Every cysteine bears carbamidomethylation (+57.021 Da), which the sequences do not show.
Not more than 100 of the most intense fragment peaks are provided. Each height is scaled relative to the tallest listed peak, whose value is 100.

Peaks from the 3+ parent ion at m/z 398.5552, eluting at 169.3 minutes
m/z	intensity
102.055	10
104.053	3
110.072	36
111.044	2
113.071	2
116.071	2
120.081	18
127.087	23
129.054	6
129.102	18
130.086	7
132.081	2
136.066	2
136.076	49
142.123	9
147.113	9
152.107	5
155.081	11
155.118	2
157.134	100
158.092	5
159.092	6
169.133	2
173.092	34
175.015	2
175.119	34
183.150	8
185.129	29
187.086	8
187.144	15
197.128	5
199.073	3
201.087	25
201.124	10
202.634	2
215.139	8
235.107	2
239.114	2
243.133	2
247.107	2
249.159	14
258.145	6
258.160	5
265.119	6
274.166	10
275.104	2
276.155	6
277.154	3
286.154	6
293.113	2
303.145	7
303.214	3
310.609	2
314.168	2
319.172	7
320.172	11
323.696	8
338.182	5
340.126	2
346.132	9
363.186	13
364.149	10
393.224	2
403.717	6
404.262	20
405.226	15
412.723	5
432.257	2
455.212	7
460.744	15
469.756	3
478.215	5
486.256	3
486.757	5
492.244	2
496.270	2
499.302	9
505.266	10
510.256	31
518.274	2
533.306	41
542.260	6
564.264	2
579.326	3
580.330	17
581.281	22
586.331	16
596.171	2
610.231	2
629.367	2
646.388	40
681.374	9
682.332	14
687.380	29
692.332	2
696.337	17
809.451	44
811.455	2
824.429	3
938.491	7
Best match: ALAEYLETKR
P(correct): 99%
Modified residues: none | Monoisotopic mass: 1192.6452 Da
Annotated peaks: 175.119 (y1) | 303.214 (y2) | 404.262 (y3) | 202.634 (y3²⁺) | 533.306 (y4) | 646.388 (y5) | 323.696 (y5²⁺) | 809.451 (y6) | 405.226 (y6²⁺) | 938.491 (y7) | 469.756 (y7²⁺) | 505.266 (y8²⁺) | 185.129 (b2) | 158.092 (y1-NH3) | 629.367 (y5-NH3) | 460.744 (y7-H2O²⁺) | 496.270 (y8-H2O²⁺) | 157.134 (a2) | 364.149 (int AEY) | 102.055 (E immonium) | 136.076 (Y immonium)

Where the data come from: Organism(s): Homo sapiens. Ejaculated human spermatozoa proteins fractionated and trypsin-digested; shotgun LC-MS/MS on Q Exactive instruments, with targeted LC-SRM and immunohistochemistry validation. Recorded for this sample: material: ejaculated spermatozoa. The protease used was trypsin. Frag. method: HCD.